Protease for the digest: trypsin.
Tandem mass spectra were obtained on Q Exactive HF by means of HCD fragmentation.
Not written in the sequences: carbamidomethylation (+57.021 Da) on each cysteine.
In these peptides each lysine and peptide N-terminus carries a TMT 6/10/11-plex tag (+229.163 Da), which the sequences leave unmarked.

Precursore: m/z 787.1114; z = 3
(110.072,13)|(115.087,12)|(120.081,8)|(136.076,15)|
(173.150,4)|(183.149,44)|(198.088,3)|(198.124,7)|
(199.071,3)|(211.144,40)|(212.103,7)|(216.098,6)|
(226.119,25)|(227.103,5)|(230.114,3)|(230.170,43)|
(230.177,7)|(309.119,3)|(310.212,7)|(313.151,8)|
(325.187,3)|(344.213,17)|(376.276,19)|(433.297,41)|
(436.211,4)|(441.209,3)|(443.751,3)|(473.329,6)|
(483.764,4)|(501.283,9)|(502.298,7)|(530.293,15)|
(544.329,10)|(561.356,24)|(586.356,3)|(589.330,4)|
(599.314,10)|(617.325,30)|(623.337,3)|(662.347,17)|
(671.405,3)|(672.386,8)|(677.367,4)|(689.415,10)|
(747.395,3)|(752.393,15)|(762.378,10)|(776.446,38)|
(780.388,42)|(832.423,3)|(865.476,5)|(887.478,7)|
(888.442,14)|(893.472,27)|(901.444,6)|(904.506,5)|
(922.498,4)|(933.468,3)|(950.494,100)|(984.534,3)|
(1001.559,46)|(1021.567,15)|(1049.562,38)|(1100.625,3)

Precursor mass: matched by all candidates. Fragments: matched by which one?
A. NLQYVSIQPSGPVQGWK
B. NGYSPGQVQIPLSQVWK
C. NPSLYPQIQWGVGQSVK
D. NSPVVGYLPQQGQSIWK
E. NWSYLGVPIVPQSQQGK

Choice E (NWSYLGVPIVPQSQQGK).

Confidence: 0.99
Fragment matches:
m/z 376.276: y1
m/z 433.297: y2
m/z 561.356: y3
m/z 689.415: y4
m/z 776.446: y5
m/z 904.506: y6
m/z 1001.559: y7
m/z 501.283: y7++
m/z 1100.625: y8
m/z 344.213: b1
m/z 530.293: b2
m/z 617.325: b3
m/z 780.388: b4
m/z 893.472: b5
m/z 950.494: b6
m/z 1049.562: b7
m/z 544.329: y3-NH3
m/z 671.405: y4-H2O
m/z 672.386: y4-NH3
m/z 887.478: y6-NH3
m/z 443.751: y6-H2O++
m/z 984.534: y7-NH3
m/z 599.314: b3-H2O
m/z 762.378: b4-H2O
m/z 933.468: b6-NH3
m/z 502.298: a2
m/z 589.330: a3
m/z 752.393: a4
m/z 865.476: a5
m/z 922.498: a6
m/z 1021.567: a7
m/z 183.149: internal-PI-CO
m/z 198.088: internal-QS-H2O
m/z 198.124: internal-PQ-CO
m/z 211.144: internal-PI
m/z 216.098: internal-QS
m/z 226.119: internal-PQ
m/z 310.212: internal-VPI
m/z 313.151: internal-PQS
m/z 325.187: internal-VPQ
m/z 441.209: internal-PQSQ
m/z 136.076: imm(Y)
m/z 230.170: whole tag